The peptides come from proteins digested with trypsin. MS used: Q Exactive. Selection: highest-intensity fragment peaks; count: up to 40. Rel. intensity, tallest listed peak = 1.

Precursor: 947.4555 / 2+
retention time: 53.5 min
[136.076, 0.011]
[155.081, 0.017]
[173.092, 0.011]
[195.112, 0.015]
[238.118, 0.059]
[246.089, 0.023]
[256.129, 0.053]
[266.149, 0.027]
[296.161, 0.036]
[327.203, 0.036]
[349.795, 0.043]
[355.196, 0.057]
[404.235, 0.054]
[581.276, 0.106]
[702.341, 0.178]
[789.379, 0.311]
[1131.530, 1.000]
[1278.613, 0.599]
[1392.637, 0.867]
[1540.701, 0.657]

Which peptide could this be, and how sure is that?
GPTVFNFGDGLSYTQYK
Est. probability: 0.99
Could also be: n/a

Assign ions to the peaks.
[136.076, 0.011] Y immonium
[155.081, 0.017] b_2
[173.092, 0.011] ?
[195.112, 0.015] ?
[238.118, 0.059] b_3-H2O
[246.089, 0.023] ?
[256.129, 0.053] b_3
[266.149, 0.027] ?
[296.161, 0.036] ?
[327.203, 0.036] a_4
[349.795, 0.043] ?
[355.196, 0.057] b_4
[404.235, 0.054] ?
[581.276, 0.106] ?
[702.341, 0.178] y_5
[789.379, 0.311] y_6
[1131.530, 1.000] y_10
[1278.613, 0.599] y_11
[1392.637, 0.867] y_12
[1540.701, 0.657] ?

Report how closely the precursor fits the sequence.
The theoretical value, m/z 947.4545, yields a relative error of +1.0 ppm.